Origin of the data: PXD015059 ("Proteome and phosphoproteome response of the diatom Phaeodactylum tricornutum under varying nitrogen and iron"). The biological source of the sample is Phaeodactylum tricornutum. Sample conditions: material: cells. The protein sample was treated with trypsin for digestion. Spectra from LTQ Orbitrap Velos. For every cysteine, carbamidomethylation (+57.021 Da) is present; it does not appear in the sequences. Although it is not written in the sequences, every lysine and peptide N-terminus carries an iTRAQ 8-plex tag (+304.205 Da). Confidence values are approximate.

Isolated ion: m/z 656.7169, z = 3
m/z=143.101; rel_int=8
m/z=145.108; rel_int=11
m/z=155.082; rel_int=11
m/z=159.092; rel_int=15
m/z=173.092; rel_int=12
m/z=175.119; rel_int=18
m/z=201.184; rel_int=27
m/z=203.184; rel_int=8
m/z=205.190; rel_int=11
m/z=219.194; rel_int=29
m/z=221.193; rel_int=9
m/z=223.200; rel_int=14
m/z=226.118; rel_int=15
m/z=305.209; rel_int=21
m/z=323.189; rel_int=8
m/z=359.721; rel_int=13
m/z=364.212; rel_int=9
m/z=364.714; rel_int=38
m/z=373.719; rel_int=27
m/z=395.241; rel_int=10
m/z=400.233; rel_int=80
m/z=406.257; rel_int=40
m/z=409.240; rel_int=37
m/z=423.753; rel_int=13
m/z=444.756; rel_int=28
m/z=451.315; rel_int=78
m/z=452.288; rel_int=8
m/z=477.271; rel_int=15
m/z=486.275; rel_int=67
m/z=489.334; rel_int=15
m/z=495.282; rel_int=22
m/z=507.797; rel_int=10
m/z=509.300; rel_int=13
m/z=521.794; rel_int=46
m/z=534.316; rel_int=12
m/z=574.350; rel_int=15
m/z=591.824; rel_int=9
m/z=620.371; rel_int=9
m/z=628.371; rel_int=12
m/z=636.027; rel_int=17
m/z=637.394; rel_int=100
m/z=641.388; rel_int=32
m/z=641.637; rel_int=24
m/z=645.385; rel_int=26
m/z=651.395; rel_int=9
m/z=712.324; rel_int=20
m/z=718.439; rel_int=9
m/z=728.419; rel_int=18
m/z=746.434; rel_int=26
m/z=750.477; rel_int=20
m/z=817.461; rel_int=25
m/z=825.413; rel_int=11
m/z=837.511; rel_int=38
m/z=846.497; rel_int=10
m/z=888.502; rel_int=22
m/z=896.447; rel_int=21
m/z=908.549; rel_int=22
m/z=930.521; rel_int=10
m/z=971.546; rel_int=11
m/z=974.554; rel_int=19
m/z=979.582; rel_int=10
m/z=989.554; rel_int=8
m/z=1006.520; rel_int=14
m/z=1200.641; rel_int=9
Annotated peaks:
ion	m/z
y1 +K	451.315
y2 +W	637.394
y3 +L	750.477
y4 +S	837.511
y5 +A	908.549
y6 +A	979.582
b1 +T	406.257
b3 +PA	574.350
b4 +A	645.385
b5 +T	746.434
b6 +A	817.461
b7 +A	888.502
b8 +T	989.554
y2-17	620.371
b5-18	728.419
b8-18	971.546
b11-18	1200.641
a5	718.439
immonium W	159.092
intact tag	305.209
ID: TPAATAATAASLWK
Assignment confidence: secure, 99%
Runners-up: nothing close
Modified residues: only the fixed ones | Calculated monoisotopic mass: 1967.1301 Da | Share of listed intensity explained: 38% | Backbone bonds with an ion: 12 of 13 | Taxon: Phaeodactylum tricornutum | Precursor neutral mass: 1967.129 Da | Order not fixed by the main ion series: P2-A3